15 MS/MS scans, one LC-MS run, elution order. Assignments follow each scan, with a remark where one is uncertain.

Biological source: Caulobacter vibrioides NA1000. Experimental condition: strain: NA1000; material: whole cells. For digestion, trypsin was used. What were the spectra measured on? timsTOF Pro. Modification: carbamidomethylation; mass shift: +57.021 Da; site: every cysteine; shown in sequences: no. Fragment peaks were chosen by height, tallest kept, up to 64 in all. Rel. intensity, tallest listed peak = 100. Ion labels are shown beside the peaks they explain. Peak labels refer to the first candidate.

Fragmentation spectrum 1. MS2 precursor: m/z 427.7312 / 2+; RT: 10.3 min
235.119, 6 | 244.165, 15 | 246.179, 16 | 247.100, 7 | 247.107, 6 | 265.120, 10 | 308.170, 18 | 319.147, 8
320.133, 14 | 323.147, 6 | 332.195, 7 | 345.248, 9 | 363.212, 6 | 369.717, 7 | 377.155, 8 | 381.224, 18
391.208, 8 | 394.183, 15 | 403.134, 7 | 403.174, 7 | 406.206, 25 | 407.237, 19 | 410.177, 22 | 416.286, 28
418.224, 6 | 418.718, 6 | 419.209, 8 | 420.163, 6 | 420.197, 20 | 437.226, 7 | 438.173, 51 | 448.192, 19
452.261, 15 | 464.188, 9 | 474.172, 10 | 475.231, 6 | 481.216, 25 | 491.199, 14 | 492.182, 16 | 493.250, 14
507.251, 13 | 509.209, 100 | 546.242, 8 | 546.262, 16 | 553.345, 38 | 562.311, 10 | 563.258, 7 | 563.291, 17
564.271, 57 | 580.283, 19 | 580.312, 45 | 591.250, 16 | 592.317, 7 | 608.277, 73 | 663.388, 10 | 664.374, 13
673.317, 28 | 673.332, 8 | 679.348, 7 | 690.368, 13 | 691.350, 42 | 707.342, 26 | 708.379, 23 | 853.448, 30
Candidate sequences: no confident match
Some peaks fit a peptide that may have been co-isolated: DGQHAVVK [z=2] - 246.179 -> y2, 345.248 -> y3, 416.286 -> y4, 438.173 -> b4, 509.209 -> b5, 553.345 -> y5, 608.277 -> b6

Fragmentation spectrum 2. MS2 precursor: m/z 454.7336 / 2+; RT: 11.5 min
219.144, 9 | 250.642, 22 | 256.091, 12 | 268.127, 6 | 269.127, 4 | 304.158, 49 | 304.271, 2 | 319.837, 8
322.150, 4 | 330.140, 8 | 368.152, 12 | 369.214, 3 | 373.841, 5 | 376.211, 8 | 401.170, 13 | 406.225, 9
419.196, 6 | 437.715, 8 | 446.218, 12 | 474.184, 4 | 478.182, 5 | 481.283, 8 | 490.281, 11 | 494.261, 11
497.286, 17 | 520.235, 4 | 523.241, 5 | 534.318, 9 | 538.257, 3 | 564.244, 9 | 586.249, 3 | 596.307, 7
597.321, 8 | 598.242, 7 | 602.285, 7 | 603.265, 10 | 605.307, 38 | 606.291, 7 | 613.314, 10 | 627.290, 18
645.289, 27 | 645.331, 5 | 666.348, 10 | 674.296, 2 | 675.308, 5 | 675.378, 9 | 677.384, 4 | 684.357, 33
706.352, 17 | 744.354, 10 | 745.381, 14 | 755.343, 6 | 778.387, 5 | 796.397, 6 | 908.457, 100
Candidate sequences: unknown

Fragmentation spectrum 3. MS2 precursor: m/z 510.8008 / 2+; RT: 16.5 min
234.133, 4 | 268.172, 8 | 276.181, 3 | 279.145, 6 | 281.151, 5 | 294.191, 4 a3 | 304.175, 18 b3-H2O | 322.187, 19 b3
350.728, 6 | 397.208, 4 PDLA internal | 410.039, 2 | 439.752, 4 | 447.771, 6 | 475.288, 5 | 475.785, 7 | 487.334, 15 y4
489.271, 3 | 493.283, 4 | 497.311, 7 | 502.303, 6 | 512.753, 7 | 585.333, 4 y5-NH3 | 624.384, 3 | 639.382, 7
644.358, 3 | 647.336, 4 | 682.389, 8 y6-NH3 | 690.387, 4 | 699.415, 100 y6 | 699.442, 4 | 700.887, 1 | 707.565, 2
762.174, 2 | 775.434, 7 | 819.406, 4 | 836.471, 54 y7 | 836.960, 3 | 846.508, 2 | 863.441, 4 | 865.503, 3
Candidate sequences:
1. ALHPDLAKR: 0.90
Elemental formula: C45H77N15O12
Mass error: -0.6 ppm
Cleavages seen: 3 of 8
Organism: Caulobacter vibrioides

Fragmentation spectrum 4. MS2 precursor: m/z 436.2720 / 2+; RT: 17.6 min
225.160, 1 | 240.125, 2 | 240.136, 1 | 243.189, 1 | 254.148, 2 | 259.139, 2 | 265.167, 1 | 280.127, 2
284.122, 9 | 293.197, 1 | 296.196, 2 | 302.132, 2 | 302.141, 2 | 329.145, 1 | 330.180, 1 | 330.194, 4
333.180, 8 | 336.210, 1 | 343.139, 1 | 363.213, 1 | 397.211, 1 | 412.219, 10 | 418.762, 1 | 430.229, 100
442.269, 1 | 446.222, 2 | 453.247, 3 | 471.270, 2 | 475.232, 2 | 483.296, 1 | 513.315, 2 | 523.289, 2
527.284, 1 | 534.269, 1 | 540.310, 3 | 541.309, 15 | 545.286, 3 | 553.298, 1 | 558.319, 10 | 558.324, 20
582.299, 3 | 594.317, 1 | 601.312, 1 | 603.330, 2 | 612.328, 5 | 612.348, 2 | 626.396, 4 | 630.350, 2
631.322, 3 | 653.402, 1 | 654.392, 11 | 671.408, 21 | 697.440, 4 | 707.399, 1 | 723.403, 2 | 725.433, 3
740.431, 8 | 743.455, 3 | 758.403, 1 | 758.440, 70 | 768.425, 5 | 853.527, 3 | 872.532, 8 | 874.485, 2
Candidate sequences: no peptide assigned

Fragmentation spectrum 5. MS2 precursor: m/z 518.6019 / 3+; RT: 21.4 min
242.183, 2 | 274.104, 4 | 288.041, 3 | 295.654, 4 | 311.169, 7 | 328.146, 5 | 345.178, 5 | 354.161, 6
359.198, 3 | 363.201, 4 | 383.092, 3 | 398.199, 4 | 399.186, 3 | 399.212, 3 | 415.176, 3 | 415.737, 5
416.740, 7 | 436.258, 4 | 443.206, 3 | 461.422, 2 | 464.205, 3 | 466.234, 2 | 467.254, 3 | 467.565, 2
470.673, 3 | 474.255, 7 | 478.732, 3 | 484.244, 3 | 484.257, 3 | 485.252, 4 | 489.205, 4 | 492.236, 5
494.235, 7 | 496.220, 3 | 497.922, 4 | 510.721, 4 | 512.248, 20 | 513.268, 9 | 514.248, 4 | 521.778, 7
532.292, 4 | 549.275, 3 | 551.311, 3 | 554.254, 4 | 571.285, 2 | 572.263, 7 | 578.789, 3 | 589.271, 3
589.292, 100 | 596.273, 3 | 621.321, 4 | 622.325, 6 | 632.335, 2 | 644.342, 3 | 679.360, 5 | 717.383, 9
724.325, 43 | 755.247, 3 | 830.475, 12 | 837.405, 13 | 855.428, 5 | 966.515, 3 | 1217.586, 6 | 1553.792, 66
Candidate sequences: unknown

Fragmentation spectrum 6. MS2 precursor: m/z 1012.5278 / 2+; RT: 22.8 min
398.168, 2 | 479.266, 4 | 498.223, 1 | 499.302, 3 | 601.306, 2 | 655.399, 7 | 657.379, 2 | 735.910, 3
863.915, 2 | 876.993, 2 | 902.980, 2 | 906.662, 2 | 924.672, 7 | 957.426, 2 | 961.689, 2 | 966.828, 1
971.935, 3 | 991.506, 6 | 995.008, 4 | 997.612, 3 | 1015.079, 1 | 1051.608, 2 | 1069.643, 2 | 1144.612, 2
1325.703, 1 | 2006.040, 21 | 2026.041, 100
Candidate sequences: no peptide assigned

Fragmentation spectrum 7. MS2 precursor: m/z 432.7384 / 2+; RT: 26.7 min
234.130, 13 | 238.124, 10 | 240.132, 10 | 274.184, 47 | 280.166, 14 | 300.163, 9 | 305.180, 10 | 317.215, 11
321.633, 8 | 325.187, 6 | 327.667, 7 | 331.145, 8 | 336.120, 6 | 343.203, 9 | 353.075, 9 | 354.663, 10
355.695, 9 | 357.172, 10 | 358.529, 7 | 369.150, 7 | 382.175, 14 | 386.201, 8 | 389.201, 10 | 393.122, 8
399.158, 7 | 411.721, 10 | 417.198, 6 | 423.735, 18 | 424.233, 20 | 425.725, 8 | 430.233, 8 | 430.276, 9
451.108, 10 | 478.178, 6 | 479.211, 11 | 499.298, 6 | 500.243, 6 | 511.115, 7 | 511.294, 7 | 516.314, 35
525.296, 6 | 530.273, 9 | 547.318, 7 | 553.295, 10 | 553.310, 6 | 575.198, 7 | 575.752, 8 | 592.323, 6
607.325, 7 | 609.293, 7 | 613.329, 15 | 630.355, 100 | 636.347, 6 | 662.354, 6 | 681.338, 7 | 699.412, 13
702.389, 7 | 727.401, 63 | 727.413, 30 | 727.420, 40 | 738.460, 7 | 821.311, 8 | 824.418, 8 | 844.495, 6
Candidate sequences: no confident match

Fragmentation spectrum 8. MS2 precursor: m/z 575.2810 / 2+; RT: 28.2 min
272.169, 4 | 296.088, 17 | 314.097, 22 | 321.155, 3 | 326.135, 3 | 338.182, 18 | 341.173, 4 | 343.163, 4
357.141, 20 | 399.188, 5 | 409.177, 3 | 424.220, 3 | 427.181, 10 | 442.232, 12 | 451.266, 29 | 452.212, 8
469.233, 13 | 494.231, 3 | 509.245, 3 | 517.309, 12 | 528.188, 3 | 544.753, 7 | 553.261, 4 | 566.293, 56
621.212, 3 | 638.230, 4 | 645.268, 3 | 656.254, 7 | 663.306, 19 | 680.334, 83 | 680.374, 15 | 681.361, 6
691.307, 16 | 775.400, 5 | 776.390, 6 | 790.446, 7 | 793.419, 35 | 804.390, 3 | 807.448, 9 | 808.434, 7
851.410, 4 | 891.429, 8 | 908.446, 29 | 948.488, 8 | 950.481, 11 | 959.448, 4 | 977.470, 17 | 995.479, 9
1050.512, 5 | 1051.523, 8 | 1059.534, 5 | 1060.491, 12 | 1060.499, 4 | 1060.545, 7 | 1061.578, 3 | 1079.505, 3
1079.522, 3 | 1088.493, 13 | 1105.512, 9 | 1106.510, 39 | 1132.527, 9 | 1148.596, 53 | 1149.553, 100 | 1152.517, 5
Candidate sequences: no confident match

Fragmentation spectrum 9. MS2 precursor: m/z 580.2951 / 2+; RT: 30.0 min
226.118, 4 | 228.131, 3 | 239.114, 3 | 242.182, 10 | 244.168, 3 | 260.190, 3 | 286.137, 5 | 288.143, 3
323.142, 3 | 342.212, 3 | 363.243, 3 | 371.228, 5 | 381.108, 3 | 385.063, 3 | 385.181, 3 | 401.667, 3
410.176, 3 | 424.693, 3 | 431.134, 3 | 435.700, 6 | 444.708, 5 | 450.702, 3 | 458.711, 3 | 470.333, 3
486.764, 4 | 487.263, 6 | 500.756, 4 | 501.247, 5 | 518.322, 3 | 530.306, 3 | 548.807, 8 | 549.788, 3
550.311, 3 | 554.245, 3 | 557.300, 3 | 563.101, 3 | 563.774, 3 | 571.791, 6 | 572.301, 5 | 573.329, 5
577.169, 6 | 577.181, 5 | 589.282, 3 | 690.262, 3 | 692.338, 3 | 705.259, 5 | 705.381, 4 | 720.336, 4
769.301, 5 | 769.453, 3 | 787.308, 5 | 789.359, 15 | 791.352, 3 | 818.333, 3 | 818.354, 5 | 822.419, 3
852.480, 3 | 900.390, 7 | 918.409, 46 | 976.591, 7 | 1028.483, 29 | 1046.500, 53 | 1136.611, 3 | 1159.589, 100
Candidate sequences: not identified

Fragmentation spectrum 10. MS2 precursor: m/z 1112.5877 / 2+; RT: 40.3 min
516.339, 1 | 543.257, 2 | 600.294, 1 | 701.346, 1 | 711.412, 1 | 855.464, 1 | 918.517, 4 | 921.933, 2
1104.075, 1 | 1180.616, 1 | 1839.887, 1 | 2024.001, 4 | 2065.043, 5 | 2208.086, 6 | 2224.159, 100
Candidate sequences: not identified

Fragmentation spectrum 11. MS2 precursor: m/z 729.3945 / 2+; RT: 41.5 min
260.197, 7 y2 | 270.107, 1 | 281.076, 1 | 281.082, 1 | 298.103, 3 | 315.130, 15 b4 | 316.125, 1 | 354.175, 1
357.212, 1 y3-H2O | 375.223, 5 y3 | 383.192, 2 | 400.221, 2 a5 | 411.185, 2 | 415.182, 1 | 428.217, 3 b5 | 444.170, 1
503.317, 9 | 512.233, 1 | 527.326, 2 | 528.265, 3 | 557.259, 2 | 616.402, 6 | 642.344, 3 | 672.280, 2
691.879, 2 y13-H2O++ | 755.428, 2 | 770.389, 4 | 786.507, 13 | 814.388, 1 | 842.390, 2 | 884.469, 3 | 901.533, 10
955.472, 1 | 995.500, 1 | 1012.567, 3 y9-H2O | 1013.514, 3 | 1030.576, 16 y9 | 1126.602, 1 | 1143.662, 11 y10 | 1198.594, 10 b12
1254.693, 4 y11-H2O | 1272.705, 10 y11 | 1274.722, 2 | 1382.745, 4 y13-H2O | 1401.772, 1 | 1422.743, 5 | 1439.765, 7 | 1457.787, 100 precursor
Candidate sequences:
1. GGAELAM(ox)IPARDLK: 0.35
2. GGALEAM(ox)IPARDLK: 0.20
The peaks leave doubt about the order of one residue pair.

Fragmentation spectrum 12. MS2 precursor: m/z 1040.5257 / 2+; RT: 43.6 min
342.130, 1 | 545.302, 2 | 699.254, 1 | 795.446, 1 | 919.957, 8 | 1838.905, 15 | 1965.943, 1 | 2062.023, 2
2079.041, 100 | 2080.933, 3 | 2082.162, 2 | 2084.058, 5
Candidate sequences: unidentified

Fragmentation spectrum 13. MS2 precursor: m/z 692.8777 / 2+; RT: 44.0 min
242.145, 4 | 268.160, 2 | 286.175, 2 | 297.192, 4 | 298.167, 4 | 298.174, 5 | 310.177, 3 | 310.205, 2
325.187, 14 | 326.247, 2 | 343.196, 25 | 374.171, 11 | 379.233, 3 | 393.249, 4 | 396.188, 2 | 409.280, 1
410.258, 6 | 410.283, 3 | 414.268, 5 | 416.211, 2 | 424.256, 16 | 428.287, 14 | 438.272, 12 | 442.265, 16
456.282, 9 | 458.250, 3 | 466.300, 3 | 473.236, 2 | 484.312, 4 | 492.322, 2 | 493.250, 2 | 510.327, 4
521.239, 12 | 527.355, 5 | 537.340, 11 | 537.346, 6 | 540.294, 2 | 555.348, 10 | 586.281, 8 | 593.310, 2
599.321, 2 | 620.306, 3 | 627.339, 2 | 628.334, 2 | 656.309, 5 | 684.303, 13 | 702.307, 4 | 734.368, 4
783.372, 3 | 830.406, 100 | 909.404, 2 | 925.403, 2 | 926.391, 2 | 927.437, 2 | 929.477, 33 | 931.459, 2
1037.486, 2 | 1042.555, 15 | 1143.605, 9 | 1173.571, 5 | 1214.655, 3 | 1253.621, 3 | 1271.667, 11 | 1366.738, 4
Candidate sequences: no reliable match

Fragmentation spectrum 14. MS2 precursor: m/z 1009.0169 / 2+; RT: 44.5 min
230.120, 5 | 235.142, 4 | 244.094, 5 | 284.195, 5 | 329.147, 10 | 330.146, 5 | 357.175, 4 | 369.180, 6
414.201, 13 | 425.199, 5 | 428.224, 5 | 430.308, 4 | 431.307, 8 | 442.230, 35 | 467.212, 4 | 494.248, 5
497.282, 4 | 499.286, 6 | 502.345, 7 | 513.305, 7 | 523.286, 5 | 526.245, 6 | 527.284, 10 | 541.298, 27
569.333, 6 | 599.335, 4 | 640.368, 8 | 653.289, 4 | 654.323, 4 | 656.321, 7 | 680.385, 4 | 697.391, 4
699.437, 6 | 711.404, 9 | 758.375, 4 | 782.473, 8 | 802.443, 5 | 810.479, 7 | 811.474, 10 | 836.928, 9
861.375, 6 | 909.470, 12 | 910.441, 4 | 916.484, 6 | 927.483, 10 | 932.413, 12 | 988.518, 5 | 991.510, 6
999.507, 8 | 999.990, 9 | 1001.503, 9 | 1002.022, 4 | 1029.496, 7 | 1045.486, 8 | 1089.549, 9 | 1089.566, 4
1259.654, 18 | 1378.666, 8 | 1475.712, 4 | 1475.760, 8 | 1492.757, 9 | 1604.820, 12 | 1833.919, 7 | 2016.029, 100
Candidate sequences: unassigned
Some peaks fit a peptide that may have been co-isolated: LDVNVDTGLTADDWAAVIK [z=2] - 442.230 -> b4, 541.298 -> b5, 656.321 -> b6, 802.443 -> y7, 927.483 -> b9

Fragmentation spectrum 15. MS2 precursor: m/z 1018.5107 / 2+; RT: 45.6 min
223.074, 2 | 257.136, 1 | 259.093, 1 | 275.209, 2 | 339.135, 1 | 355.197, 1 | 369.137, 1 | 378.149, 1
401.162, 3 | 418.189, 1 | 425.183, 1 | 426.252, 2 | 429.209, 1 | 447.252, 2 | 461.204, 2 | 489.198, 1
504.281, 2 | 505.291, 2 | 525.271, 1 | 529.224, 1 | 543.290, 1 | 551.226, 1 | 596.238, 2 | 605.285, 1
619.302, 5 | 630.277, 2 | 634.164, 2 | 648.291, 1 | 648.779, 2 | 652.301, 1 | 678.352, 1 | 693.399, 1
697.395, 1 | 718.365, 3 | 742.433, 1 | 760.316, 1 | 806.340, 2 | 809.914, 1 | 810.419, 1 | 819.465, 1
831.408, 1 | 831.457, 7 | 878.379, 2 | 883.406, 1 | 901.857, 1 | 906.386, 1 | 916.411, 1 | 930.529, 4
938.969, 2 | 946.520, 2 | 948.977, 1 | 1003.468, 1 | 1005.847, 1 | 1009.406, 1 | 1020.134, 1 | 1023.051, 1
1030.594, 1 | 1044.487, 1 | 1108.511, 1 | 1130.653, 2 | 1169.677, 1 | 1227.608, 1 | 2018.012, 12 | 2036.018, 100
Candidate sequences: unassigned